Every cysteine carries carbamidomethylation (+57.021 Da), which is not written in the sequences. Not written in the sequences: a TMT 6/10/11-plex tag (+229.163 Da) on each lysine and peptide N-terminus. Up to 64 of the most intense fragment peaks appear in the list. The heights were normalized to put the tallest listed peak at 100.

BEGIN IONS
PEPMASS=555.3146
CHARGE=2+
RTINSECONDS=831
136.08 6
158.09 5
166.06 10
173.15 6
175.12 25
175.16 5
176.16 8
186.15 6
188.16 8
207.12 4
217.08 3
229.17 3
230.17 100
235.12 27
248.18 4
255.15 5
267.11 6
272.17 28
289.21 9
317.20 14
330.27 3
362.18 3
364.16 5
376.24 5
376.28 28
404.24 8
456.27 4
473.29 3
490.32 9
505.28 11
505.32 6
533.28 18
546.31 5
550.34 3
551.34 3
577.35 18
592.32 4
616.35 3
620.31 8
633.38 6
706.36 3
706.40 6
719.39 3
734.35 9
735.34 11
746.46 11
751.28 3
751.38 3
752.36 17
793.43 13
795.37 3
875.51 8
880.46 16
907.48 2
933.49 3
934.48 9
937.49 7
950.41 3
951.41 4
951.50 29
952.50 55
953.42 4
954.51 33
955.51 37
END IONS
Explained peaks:
* 230.17 = whole tag
* 289.21 = a1
* 317.20 = b1
* 376.24 = a2
* 376.28 = y1
* 404.24 = b2
* 473.29 = y3-NH3
* 490.32 = y3
* 505.28 = a3
* 533.28 = b3
* 546.31 = p-H2O²⁺
* 577.35 = y4
* 592.32 = a4
* 620.31 = b4
* 706.36 = a6
* 706.40 = y5
* 734.35 = b6
* 793.43 = y6
Candidates, best first:
- SSESGGK	0.40
- SSEGSGK	0.35
- anything else	0.25
Observed mass: 1108.615 Da

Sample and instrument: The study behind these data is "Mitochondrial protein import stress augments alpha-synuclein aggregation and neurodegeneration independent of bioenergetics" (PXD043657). The sample material stems from Mus musculus. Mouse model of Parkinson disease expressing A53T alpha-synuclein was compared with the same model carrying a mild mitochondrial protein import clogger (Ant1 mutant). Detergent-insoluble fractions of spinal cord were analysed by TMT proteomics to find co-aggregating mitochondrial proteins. The sample: material: spinal cord, Triton X-100 insoluble fraction; extract: 0.5% Triton X-100 insoluble fraction. The proteins were cleaved with trypsin. Acquired on Orbitrap Fusion Lumos.